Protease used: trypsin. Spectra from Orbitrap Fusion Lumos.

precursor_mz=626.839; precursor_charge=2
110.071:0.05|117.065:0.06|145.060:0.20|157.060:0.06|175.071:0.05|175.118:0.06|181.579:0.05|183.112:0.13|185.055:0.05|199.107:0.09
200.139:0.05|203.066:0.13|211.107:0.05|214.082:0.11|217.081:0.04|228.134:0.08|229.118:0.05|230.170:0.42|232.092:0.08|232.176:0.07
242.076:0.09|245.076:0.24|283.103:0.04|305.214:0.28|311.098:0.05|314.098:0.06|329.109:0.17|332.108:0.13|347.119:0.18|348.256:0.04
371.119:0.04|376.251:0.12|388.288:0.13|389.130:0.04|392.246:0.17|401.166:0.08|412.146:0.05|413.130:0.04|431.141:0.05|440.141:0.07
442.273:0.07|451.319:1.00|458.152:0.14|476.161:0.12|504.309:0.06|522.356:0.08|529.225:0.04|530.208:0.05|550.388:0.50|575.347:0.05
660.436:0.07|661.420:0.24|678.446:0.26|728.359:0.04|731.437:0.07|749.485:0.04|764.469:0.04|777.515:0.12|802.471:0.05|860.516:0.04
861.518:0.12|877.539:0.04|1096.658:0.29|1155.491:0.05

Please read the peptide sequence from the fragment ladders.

Neutral precursor mass: 1251.663 Da, from m/z 626.839 at charge 2+.

Beginning at water plus a proton (19.018), read the y ions from the C-terminus:
y1 451.319: +432.301 = K(+304.21)
y2 550.388: +99.069 = V
y3 678.446: +128.058 = Q
y4 777.515: +99.069 = V
End of the y ladder to MH+: 475.16 = a gap of unknown composition

b ladder from the N-terminus, baseline proton = 1.007:
b2 145.060: +144.053 = possibly G + S (order not shown)
b3 232.092: +87.032 = S
b4 347.119: +115.027 = D
b5 476.161: +129.042 = E

Together the steps give [gap 144.053]SDEVQVK(+304.21), with each open stretch written as its mass.

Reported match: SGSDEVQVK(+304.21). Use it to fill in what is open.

144.053: SG, 144.053 by calculation
Whole peptide: calculated 1251.663 Da, measured 1251.663.

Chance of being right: 99%
Peaks accounted for: 451.319: y1, 550.388: y2, 678.446: y3, 777.515: y4, 145.060: b2, 232.092: b3, 347.119: b4, 476.161: b5, 660.436: y3-18, 661.420: y3-17, 214.082: b3-18, 329.109: b4-18, 458.152: b5-18, 117.065: a2, 175.071: SD-28 internal, 185.055: SD-18 internal, 200.139: VQ-28 internal, 203.066: SD internal, 211.107: EV-18 internal, 217.081: DE-28 internal, 228.134: VQ internal, 229.118: EV internal, 245.076: DE internal, 314.098: SDE-18 internal, 332.108: SDE internal, 389.130: GSDE internal, 305.214: intact tag